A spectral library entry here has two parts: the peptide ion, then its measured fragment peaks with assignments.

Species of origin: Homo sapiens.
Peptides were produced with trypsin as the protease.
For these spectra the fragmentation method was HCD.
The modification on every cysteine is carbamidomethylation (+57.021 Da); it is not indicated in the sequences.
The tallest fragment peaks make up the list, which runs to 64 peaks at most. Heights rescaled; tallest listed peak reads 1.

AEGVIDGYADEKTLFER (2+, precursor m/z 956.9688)
101.071:0.071
102.055:0.074 = E immonium
110.071:0.104
115.087:0.096
120.081:0.306 = F immonium
129.102:0.664 = internal-GV-CO
133.043:0.061
136.076:0.346 = Y immonium
147.113:0.079
157.097:0.071 = internal-GV
173.092:0.231 = a2
175.119:0.430 = y1
187.071:0.173 = internal-EG
197.128:0.068
198.123:0.062
201.086:0.552 = b2
210.025:0.090
226.118:0.577
229.118:0.084 = internal-ID
230.114:0.098 = a3
240.136:0.065
244.093:0.261
254.150:0.083
258.109:1.000 = b3
268.165:0.068
272.172:0.060
277.118:0.073 = internal-FE
286.140:0.187 = internal-EGV
311.170:0.107
312.157:0.073
329.145:0.069
329.182:0.933 = a4
343.198:0.081
357.176:0.454 = b4
451.231:0.074 = y3
493.275:0.061
564.312:0.082 = y4
567.311:0.072
664.830:0.107 = y11²⁺
665.352:0.274 = y5
682.370:0.065
722.340:0.083 = y12²⁺
778.880:0.097 = y13²⁺
793.453:0.285 = y6
905.474:0.070 = y7-NH3
922.501:0.485 = y7
1037.523:0.319 = y8
1086.502:0.062
1108.570:0.486 = y9
1109.557:0.264
1150.508:0.088
1200.648:0.093
1214.464:0.062
1271.612:0.074 = y10
1272.624:0.080 = y10 iso1
1328.643:0.584 = y11
1330.624:0.089
1425.652:0.073 = y12-H2O
1427.665:0.085
1443.673:0.610 = y12
1468.759:0.062
1538.725:0.072 = y13-H2O
1556.782:0.303
1557.757:0.223
Match confidence: 0.99